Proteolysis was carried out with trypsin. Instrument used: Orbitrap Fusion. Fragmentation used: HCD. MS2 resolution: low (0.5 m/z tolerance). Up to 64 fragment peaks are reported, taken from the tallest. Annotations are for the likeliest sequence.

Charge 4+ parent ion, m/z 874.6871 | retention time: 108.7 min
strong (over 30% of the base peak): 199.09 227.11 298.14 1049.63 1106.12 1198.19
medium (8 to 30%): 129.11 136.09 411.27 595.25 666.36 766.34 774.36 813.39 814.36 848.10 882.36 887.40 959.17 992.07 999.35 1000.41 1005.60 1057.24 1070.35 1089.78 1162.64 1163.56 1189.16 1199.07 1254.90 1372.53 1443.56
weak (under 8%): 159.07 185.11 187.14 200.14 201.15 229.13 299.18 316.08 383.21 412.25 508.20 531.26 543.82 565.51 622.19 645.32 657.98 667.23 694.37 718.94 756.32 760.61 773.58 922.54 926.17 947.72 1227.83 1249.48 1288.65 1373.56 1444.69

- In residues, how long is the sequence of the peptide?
  31 amino acid residues.

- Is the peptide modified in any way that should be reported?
  Yes. Modification entry: acetylation on the N-terminus.

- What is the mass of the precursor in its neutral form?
  3494.719 Da, which is the difference m/z − 1.00728 multiplied by 4.

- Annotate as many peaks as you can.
  m/z 136.09: Y immonium
m/z 199.09: a(2)
m/z 227.11: b(2)
m/z 298.14: y(5)(2+)
m/z 508.20: y(4)
m/z 595.25: y(5)
m/z 666.36: y(6)
m/z 667.23: y(6) M+1
m/z 813.39: y(7)
m/z 814.36: y(7) M+1
m/z 992.07: y(18)(2+)
m/z 1049.63: y(19)(2+)
m/z 1070.35: b(29)(3+)
m/z 1106.12: y(20)(2+) or b(20)(2+)
m/z 1162.64: y(21)(2+)
m/z 1189.16: y(22)-H2O(2+)
m/z 1198.19: y(22)(2+)
m/z 1254.90: y(23)(2+)
m/z 1372.53: y(12)
m/z 1373.56: y(12) M+1
m/z 1443.56: y(13)
m/z 1444.69: y(13) M+1

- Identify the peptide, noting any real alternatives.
  1) (ac)-IAEFESRILALIDGMVDHASDDELFASGYLR [99%]